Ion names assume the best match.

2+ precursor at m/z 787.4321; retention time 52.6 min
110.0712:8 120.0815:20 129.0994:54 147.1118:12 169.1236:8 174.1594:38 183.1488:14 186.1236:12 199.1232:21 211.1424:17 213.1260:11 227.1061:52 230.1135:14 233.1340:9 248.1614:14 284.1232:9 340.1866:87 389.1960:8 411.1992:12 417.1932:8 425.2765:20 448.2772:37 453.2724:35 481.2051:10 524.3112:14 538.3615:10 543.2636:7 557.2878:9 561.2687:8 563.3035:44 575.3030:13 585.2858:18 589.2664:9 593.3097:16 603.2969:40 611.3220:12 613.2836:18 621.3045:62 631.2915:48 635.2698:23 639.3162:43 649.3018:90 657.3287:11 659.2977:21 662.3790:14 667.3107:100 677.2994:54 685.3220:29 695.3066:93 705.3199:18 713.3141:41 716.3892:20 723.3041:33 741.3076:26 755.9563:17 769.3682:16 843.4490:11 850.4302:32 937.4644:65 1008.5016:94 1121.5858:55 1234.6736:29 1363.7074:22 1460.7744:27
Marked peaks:
- y1+, 147.1118
- a2+, 183.1488
- b2+, 211.1424
- y2+, 248.1614
- b3+, 340.1866
- a4+, 425.2765
- y4+, 448.2772
- b4+, 453.2724
- int. PELLA, 524.3112
- y5+, 563.3035
- y6+, 662.3790
- y8+, 850.4302
- y9+, 937.4644
- y10+, 1008.5016
- y11+, 1121.5858
- y12+, 1234.6736
- y13+, 1363.7074
- y14+, 1460.7744
Call: IPELLASGMVDSLTK
Conf.: 99%
Mass error: +4.0 ppm
Precursor neutral mass: 1572.850 Da

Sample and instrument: Proteins were digested with trypsin.